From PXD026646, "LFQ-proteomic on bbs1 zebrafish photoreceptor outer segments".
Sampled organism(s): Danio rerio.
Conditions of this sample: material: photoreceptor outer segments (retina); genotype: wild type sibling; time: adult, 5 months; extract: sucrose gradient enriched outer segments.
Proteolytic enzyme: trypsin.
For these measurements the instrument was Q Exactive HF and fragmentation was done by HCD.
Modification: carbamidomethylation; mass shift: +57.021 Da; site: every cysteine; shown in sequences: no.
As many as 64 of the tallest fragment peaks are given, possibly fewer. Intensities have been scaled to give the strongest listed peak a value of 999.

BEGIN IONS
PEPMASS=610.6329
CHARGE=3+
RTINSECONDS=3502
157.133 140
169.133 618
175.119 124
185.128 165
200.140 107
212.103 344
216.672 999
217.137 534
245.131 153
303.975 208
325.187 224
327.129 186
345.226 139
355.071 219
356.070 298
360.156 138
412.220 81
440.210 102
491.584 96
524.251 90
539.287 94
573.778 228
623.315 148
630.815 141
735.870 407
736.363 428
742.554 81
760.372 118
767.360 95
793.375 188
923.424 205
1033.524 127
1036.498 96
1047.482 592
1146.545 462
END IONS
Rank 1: IMDPNIVGTEHYDVAR
Assignment confidence: secure
Mods: none
Molecular formula: C79H124N22O26S
Theoretical neutral mass: 1828.8778 Da
Precursor mass error: -0.5 ppm
Intensity explained: 45%
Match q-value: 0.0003
Source protein: ATP synthase subunit beta (atp5f1b, A8WGC6)
Residues: 396-411
Neutral mass: 1828.877 Da
Order not fixed by the main ion series: I1-M2, P4-I6, G8-E10, Y12-D13, V14-A15
Fragment annotation: {"y1": 175.119, "a2": 217.137, "b2": 245.131, "internal PNI": 325.187, "internal DPN": 327.129, "y3": 345.226, "b3": 360.156, "y9²⁺": 524.251, "y10²⁺": 573.778, "y5": 623.315, "y13²⁺": 735.870, "y6": 760.372, "y14²⁺": 793.375, "y9": 1047.482, "y10": 1146.545}